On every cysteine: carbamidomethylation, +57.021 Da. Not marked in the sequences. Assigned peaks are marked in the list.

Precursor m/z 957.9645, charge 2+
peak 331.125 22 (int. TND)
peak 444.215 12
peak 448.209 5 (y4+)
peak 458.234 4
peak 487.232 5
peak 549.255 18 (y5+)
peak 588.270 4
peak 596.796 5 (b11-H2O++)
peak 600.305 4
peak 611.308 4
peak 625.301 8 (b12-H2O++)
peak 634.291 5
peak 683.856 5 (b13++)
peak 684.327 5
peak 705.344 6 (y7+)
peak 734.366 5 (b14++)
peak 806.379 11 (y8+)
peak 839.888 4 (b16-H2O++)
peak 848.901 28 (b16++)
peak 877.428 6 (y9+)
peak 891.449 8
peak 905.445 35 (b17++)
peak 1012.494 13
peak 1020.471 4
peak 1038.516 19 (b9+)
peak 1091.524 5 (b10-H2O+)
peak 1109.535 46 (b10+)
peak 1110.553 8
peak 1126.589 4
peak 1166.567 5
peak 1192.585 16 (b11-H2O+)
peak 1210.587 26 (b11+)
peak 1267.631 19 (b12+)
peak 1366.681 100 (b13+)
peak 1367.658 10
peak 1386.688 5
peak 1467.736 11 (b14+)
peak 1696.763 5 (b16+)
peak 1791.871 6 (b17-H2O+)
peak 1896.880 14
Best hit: AICIVHNETATGVTNDIS
Confidence: 90%
Molecular formula: C79H131N23O30S
Theoretical neutral mass: 1913.9153 Da
Precursor error: -0.4 ppm
Matched intensity: 78%
Backbone bonds with an ion: 8 of 17
Observed mass: 1913.914 Da

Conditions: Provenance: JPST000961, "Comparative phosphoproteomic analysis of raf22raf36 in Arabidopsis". Sample: Arabidopsis thaliana. Digestion: trypsin. Source instrument: TripleTOF 5600.